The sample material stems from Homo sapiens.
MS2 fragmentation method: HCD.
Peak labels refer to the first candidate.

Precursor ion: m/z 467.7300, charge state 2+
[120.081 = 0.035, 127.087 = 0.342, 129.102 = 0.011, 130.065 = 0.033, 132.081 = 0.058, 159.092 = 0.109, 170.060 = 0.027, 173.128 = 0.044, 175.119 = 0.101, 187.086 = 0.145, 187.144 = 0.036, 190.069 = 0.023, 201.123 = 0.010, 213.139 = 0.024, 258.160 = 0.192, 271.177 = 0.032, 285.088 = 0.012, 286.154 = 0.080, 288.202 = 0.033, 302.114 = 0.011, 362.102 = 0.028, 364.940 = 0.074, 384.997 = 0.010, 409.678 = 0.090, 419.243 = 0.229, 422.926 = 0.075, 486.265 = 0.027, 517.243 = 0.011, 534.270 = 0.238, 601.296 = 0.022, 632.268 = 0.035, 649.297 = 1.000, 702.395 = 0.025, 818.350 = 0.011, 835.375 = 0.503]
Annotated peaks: 159.092 = immonium W; 175.119 = y(1); 258.160 = a(2); 271.177 = y(2)-17; 286.154 = b(2); 288.202 = y(2); 302.114 = int(WD); 362.102 = int(DDM); 409.678 = y(6)-17^2+; 419.243 = y(3); 517.243 = y(4)-17; 534.270 = y(4); 632.268 = y(5)-17; 649.297 = y(5); 818.350 = y(6)-17; 835.375 = y(6)
Candidate sequences:
- VWDDMLR: 0.90
Monoisotopic mass: 933.4378 Da
Intensity explained: 72%
Bonds covered: 6 of 6
Neutral mass: 933.445 Da
Residues the ladder does not order: none